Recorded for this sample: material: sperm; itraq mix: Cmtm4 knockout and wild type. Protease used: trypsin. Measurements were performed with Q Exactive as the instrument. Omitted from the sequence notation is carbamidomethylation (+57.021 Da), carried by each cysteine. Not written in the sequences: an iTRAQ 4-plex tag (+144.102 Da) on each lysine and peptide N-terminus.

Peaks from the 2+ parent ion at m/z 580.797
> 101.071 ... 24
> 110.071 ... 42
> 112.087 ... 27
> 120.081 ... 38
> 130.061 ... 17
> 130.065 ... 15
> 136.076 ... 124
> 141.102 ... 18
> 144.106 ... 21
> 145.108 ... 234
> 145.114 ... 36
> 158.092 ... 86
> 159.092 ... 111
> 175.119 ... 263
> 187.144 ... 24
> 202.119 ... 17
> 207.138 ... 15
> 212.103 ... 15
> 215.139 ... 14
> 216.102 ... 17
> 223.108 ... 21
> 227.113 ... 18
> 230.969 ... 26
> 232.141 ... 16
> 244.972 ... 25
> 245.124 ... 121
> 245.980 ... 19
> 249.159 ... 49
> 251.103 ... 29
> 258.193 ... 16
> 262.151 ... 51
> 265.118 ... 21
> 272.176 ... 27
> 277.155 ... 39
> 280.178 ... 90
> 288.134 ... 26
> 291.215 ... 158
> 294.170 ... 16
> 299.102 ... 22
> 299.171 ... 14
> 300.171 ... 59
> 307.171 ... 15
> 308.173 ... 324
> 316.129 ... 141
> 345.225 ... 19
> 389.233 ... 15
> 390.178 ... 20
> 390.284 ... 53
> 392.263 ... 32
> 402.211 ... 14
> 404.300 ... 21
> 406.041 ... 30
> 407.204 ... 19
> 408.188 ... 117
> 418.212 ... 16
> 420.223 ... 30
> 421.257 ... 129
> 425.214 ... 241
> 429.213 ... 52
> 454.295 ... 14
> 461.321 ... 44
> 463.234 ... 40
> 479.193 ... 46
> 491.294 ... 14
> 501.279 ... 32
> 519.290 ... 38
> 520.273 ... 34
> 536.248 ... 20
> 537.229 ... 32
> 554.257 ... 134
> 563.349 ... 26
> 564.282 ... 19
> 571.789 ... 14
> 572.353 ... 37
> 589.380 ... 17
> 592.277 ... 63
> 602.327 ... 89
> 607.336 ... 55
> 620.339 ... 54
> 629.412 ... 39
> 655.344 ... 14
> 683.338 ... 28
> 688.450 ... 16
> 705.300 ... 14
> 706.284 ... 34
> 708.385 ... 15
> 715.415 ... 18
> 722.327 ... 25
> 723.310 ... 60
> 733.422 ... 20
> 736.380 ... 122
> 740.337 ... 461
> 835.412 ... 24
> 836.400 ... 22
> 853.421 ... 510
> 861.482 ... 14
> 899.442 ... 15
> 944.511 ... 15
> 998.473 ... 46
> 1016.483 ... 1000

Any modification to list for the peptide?
No modifications to list.

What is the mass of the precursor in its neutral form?
Taking the proton mass 1.00728 off the m/z and then multiplying by 2 gives 1159.579 Da.

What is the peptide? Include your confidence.
1. YIWEYSR, very strong

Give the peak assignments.
175.119,y1
262.151,y2
425.214,y3
554.257,y4
740.337,y5
853.421,y6
308.173,b1
421.257,b2
607.336,b3
736.380,b4
899.442,b5
158.092,y1-NH3
245.124,y2-NH3
407.204,y3-H2O
408.188,y3-NH3
536.248,y4-H2O
537.229,y4-NH3
722.327,y5-H2O
723.310,y5-NH3
835.412,y6-H2O
836.400,y6-NH3
418.212,y6-H2O²⁺
280.178,a1
708.385,a4
571.789,precursor-H2O²⁺
223.108,int. YS-CO
251.103,int. YS
272.176,int. IW-CO
288.134,int. WE-CO
300.171,int. IW
316.129,int. WE
429.213,int. IWE
479.193,int. WEY
592.277,int. IWEY
112.087,R-NH3 immonium
136.076,Y immonium
159.092,W immonium
145.108,intact tag

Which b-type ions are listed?
b1, b2, b3, b4 and b5.

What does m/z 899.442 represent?
That's b5 at m/z 899.442, in other words the first 5 residues (YIWEY), charge 1+.